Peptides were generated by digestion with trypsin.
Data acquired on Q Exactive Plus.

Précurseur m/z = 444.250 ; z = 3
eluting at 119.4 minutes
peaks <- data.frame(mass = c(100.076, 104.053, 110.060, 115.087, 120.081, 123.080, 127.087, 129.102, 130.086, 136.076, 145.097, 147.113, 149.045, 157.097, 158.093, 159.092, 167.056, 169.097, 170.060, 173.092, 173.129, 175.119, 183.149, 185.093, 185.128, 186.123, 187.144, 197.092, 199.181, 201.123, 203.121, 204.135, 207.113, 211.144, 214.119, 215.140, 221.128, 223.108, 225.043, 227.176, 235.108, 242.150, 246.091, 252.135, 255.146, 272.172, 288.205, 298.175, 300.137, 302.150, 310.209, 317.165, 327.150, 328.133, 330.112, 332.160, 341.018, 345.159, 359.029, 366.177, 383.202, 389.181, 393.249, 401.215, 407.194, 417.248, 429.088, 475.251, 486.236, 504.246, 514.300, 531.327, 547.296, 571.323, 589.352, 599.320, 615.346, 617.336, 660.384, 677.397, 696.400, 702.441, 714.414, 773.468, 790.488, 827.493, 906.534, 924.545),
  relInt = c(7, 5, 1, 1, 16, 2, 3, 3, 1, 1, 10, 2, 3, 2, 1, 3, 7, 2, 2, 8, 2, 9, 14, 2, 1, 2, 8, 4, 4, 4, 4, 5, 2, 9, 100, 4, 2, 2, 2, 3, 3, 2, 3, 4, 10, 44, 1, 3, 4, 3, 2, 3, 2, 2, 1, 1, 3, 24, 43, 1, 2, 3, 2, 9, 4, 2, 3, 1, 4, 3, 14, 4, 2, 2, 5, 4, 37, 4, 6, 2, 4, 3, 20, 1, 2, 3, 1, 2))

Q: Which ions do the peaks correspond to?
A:
imm(F) 120.081
a2 145.097
y1-NH3 158.093
b2 173.092
y1 175.119
y2-NH3 255.146
y2 272.172
internal SPI 298.175
b3-H2O 302.150
internal FSP 332.160
y3-H2O 383.202
b4-H2O 389.181
y3 401.215
b4 407.194
b5-H2O 486.236
b5 504.246
y4 514.300
y10-NH3 2+ 571.323
b6-H2O 599.320
y5 615.346
b6 617.336
y6-H2O 696.400
y6 714.414
y7 827.493
y8-H2O 906.534
y8 924.545

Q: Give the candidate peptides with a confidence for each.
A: ATFSPIVTLEPR (confidence 99%)